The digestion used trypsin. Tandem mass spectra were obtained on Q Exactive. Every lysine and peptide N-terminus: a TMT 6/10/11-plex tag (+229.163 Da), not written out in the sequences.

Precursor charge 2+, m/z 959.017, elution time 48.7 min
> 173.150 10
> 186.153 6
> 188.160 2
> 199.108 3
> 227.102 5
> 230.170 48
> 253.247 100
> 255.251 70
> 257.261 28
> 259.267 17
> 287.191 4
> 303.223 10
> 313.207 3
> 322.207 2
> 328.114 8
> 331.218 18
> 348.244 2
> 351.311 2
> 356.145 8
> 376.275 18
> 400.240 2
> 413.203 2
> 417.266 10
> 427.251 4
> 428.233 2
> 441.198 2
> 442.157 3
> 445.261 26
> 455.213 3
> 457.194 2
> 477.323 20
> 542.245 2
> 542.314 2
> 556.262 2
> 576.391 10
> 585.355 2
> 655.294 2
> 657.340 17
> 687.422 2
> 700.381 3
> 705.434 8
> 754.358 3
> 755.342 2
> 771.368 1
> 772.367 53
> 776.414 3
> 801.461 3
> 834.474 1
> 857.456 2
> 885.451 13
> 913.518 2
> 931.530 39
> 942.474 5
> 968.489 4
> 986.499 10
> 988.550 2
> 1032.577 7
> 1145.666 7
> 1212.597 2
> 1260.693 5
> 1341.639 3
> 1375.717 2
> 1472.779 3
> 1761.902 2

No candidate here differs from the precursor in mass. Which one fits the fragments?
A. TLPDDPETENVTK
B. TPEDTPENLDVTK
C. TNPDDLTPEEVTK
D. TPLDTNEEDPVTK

C. For the b and y ions, the match counts are 5 for A, 5 for B, 20 for C and 5 for D.

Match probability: 99%
Peak assignments: 772.367 b5, 230.170 whole tag, 931.530 y6, 445.261 b2, 477.323 y2, 376.275 y1, 331.218 b1, 657.340 b4, 885.451 b6, 986.499 b7, 303.223 a1, 417.266 a2, 576.391 y3, 328.114 int PDD, 356.145 int PEE, 705.434 y4, 1145.666 y8, 1032.577 y7, 227.102 int PE, 1260.693 y9, 968.489 b7-H2O, 427.251 b2-H2O, 455.213 int PEEV, 1472.779 y11, 1341.639 b10, 754.358 b5-H2O, 199.108 int TP, 442.157 int NPDD, 542.314 b3, 542.245 int PDDLT, 441.198 int PDDL, 1212.597 b9, 913.518 y6-H2O, 457.194 int TPEE, 755.342 b5-NH3, 687.422 y4-H2O, 428.233 b2-NH3, 1375.717 y10, 857.456 a6, 556.262 int PEEVT, 834.474 y5